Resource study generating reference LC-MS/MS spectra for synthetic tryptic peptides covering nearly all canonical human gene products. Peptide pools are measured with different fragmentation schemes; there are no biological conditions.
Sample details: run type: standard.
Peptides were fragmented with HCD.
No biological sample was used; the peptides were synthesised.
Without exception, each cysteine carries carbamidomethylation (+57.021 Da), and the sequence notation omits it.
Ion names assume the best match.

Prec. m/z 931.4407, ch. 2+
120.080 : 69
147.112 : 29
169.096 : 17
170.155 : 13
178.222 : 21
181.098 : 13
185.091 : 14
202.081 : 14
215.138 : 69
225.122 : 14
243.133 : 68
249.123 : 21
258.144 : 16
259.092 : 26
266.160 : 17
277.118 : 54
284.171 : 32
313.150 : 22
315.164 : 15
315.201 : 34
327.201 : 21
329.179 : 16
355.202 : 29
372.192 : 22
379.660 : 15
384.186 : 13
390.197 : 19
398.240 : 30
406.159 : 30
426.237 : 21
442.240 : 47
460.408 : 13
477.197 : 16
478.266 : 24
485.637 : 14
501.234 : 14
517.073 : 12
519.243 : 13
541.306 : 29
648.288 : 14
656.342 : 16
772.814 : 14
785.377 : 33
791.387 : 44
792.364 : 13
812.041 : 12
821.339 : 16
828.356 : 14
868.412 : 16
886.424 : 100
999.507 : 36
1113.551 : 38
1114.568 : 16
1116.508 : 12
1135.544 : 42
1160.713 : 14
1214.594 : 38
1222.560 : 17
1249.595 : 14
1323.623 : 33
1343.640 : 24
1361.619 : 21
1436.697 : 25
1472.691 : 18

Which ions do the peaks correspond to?
y1 +K (147.11); y2 +H (284.17); y3 +A (355.20); y4 +S (442.24); y5 +V (541.31); y6 +D (656.34); y7 +E (785.38); y8 +T (886.42); y9 +I (999.51); y10 +N (1113.55); y11 +T (1214.59); y12 +E (1343.64); y13 +E (1472.69); b2 +EL (243.13); b3 +F (390.20); b4 +E (519.24); b5 +E (648.29); y2-H2O (266.16); y8-H2O (868.41); b2-H2O (225.12); b3-H2O (372.19); b4-H2O (501.23); a2 (215.14); int(FE-CO) (249.12); int(VSA) (258.14); int(EE) (259.09); int(FE) (277.12); int(TNI) (329.18); int(FEE) (406.16); imm. F (120.08)

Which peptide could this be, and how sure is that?
ELFEETNITEDVSAHK [firm]

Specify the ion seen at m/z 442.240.
The peak at m/z 442.240 belongs to y4, i.e. the last 4 residues (SAHK), charge 1+.

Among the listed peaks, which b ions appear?
b2, b3, b4 and b5.